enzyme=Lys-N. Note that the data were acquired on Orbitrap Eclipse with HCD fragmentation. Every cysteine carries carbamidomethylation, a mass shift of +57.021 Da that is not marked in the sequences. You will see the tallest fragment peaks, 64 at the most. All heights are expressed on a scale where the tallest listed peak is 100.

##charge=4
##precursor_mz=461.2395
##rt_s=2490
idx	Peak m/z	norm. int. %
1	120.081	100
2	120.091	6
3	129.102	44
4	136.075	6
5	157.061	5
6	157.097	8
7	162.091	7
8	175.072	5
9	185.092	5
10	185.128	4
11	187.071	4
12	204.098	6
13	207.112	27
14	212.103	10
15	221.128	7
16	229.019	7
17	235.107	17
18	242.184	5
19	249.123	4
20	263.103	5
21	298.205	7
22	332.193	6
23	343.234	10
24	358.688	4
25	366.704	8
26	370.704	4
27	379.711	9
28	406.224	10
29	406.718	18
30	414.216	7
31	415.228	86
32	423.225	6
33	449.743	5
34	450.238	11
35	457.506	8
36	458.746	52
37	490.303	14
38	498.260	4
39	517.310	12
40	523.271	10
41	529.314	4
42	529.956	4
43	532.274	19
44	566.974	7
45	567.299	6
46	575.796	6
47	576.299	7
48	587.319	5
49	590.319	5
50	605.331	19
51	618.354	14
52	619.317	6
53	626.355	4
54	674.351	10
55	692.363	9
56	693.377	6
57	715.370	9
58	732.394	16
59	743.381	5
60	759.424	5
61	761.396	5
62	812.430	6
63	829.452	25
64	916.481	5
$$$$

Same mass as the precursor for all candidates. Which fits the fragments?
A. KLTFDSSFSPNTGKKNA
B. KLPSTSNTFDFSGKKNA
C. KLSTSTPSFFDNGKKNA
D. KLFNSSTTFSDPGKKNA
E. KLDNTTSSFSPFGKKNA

Answer: A

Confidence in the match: secure, 99%
Peak identities: immonium F = 120.08, internal-SS-H2O = 157.06, internal-SP-CO = 157.10, internal-SS = 175.07, internal-SP = 185.09, y2-NH3 = 187.07, y2 = 204.10, internal-SF-CO = 207.11, internal-PN = 212.10, internal-TF-CO = 221.13, internal-SF = 235.11, b2 = 242.18, internal-TF = 249.12, internal-FD = 263.10, y3 = 332.19, b3 = 343.23, y7(2+) = 366.70, y8-H2O(2+) = 406.22, y8-NH3(2+) = 406.72, y8(2+) = 415.23, y9-H2O(2+) = 449.74, y9-NH3(2+) = 450.24, y9(2+) = 458.75, b4 = 490.30, y5 = 517.31, y10-H2O(2+) = 523.27, y10(2+) = 532.27, y11(2+) = 575.80, y11(2+)+i = 576.30, b5-H2O = 587.32, b5 = 605.33, y6 = 618.35, y12(2+) = 619.32, b6-H2O = 674.35, b6 = 692.36, y7-NH3 = 715.37, y7 = 732.39, y8-NH3 = 812.43, y8 = 829.45, y9 = 916.48